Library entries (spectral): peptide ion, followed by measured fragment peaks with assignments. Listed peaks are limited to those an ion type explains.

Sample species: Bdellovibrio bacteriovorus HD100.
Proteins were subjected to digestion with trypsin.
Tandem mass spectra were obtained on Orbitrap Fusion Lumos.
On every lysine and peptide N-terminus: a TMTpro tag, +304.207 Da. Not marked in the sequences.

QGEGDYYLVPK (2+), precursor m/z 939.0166
305.215 6 cleaved tag
405.278 3 a1
433.272 15 b1
451.319 8 y1
490.296 4 b2
530.359 1 y2-H2O
548.372 100 y2
591.343 3 a3
619.336 8 b3
647.440 12 y3
676.357 1 b4
760.526 3 y4
791.384 24 b5
923.592 2 y5
926.447 2 a6
930.508 2 p-NH3++
954.450 14 b6
1089.516 5 a7
1117.509 18 b7
1118.514 21 b7 M+1
1202.600 2 a8
1230.598 18 b8
1312.639 1 b9-NH3
1329.663 15 b9
Match probability: 99%